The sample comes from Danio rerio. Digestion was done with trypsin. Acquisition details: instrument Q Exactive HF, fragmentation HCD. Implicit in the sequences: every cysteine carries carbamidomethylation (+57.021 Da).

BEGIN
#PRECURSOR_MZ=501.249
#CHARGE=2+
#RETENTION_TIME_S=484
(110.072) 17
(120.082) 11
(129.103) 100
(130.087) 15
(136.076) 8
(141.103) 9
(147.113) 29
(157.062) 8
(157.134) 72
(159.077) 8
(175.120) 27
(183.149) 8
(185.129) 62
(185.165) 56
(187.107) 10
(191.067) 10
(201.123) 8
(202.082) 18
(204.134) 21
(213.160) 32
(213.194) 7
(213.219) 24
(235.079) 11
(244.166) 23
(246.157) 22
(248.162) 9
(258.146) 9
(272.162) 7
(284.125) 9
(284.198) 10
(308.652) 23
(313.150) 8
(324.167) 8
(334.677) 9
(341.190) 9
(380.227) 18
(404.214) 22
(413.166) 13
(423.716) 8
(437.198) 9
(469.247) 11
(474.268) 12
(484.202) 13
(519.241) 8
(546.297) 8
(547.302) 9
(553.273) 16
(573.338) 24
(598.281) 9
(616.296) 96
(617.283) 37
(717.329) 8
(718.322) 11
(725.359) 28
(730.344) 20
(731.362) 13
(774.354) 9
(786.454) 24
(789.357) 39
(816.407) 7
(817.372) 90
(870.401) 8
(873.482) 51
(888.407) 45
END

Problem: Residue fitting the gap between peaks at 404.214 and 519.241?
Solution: The separation is 115.027, consistent with aspartate (D) at residue mass 115.027.

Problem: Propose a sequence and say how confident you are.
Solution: LASNPDAQ[Deamidated]GK (confidence 0.98)

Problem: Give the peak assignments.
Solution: 129.103 (y1-H2O); 616.296 (y6); 817.372 (y8); 157.134 (a2); 185.129 (b2); 888.407 (y9); 147.113 (y1); 244.166 (a3); 308.652 (y6²⁺); 404.214 (y4); 204.134 (y2); 730.344 (y7); 202.082 (SN internal); 130.087 (y1-NH3); 413.166 (PDAQ[Deamidated] internal); 187.107 (y2-NH3); 598.281 (b6); 284.125 (PDA internal); 159.077 (AS internal); 519.241 (y5); 870.401 (y9-H2O); 272.162 (b3)